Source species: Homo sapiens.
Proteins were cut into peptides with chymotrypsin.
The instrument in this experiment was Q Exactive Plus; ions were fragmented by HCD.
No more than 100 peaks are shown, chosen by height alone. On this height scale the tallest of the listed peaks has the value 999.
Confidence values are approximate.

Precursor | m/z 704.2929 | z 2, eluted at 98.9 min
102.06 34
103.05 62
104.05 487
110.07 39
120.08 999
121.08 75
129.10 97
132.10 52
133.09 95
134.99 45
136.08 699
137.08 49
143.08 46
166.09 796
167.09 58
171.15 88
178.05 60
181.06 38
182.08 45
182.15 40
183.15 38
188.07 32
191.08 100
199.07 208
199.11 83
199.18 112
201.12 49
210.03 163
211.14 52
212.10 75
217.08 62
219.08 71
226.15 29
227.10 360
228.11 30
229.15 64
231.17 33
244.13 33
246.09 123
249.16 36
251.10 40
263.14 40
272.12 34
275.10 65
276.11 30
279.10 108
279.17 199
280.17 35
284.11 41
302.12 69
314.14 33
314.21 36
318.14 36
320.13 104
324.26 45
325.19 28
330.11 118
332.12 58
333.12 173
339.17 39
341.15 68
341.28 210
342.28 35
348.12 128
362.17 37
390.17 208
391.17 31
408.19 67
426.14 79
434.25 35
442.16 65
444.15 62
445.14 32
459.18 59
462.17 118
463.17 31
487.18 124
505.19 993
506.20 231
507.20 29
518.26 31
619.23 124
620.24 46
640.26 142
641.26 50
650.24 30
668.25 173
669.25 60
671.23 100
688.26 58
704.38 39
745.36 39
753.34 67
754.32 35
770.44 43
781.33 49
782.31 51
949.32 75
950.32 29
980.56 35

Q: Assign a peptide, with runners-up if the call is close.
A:
* (+42.01)-SSMNPEYDYLF (99%)

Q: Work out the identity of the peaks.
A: 120.08 imm(F) | 505.19 PEYD internal | 166.09 y1+ | 136.08 imm(Y) | 104.05 imm(M) | 227.10 PE internal | 506.20 PEYD internal isotope | 390.17 PEY internal | 199.07 b2-H2O+ | 279.17 y2+ | 668.25 PEYDY internal | 333.12 SMN internal | 348.12 b3+ | 246.09 MN internal | 330.11 b3-H2O+ | 462.17 b4+ | 279.10 YD internal | 320.13 a3+ | 671.23 b6-NH3+ | 191.08 SM-CO internal | 199.11 PE-CO internal | 949.32 b8-NH3+ | 212.10 NP internal | 121.08 imm(F) isotope | 219.08 SM internal | 341.15 NPE internal | 442.16 YDY internal | 444.15 b4-H2O+ | 217.08 b2+ | 669.25 PEYDY internal isotope | 688.26 b6+ | 167.09 y1+ isotope | 137.08 imm(Y) isotope | 251.10 YD-CO internal | 280.17 y2+ isotope | 102.06 a1+ | 445.14 b4-NH3+ | 463.17 b4+ isotope | 391.17 PEY internal isotope | 228.11 PE internal isotope | 507.20 PEYD internal 2nd isotope | 950.32 b8-NH3+ isotope

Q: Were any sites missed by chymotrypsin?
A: The chain stayed uncut after Y7, Y9 and L10, which makes 3.

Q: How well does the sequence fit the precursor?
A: Taking 704.2923 as the calculated m/z, the error equals +0.9 ppm.

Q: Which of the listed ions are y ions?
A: y1 and y2.